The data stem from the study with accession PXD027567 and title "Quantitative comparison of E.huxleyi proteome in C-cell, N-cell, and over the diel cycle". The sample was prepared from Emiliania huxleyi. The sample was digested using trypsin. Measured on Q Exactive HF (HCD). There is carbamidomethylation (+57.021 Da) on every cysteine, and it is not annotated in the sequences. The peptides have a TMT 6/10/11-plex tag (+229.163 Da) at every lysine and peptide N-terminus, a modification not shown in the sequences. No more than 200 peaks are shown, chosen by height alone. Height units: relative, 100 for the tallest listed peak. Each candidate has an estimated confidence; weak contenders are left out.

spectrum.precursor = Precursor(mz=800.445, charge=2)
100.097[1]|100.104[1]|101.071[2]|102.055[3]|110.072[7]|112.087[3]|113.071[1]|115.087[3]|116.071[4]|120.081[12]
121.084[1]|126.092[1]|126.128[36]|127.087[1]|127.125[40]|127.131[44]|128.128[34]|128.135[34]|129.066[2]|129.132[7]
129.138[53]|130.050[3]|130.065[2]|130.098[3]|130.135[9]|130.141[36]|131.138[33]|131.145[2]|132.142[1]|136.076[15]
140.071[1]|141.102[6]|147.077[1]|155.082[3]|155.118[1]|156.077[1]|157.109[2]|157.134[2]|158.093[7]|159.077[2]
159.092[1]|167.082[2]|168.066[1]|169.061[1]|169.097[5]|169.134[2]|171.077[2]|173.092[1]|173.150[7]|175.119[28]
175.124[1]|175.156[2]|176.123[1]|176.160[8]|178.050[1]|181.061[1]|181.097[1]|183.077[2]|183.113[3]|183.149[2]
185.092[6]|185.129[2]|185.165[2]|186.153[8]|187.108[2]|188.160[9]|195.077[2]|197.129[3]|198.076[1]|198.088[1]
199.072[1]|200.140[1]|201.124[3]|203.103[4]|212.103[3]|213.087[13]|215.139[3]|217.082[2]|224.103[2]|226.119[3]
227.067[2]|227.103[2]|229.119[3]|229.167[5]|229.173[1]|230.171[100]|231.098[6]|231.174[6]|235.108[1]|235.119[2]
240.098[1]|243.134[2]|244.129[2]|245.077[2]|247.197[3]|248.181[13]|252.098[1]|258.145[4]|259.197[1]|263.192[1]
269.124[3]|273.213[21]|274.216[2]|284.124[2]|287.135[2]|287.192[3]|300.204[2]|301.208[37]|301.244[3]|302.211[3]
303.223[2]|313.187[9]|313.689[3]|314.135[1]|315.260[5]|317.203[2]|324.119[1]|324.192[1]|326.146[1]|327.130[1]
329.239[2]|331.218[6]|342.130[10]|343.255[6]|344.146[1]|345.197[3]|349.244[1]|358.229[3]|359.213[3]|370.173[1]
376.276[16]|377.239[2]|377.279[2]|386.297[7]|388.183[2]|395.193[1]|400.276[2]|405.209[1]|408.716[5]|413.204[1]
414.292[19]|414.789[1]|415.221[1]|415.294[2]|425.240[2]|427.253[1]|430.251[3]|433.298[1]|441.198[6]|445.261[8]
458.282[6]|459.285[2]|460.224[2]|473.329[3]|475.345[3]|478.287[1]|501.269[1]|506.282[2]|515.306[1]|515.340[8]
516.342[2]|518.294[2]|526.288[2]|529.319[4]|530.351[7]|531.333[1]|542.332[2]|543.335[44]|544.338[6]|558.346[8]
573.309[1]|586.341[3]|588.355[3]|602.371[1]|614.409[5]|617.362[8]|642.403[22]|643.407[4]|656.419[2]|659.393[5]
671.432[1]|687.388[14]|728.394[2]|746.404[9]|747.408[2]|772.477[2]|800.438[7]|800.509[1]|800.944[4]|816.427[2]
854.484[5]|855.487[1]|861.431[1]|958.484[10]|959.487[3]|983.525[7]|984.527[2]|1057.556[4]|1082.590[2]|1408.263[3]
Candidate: ALEVPDEVLTER
P(correct): 99%
Mods: only the fixed ones
Chemical formula: C67[13C]4H119N16[15N]O24
Calculated monoisotopic mass: 1598.8718 Da
Intensity explained: 63%
Cleavages seen: 10 of 11
Precursor neutral mass: 1598.875 Da
Peptide ends: one end was not made by the enzyme
Ion assignments: 230.171 is tag ion, 129.138 is reporter, 543.335 is b3, 127.131 is reporter, 127.125 is reporter, 301.208 is b1, 126.128 is reporter, 130.141 is reporter, 128.135 is reporter, 128.128 is reporter, 131.138 is reporter, 175.119 is y1, 642.403 is b4, 273.213 is a1, 414.292 is b2, 958.484 is y8, 342.130 is internal PDE, 130.135 is reporter, 746.404 is y6, 617.362 is y5, 515.340 is a3, 386.297 is a2, 983.525 is b7, 158.093 is y1-NH3, 129.132 is reporter, 441.198 is internal EVPD, 544.338 is b3 isotope, 231.174 is tag ion isotope, 854.484 is b6, 614.409 is a4, 1057.556 is y9, 643.407 is b4 isotope, 102.055 is imm(E), 959.487 is y8 isotope, 112.087 is imm(R-NH3), 302.211 is b1 isotope, 388.183 is y3-NH3, 287.135 is y2-NH3, 747.408 is y6 isotope, 274.216 is a1 isotope, 415.294 is b2 isotope, 728.394 is y6-H2O, 984.527 is b7 isotope, 516.342 is a3 isotope, 1082.590 is b8, 157.109 is y1-H2O, 518.294 is y4, 131.145 is reporter, 501.269 is y4-NH3, 855.487 is b6 isotope, 344.146 is internal DEV, 176.123 is y1 isotope, 405.209 is y3, 132.142 is reporter isotope, 861.431 is y7, 324.119 is internal PDE-H2O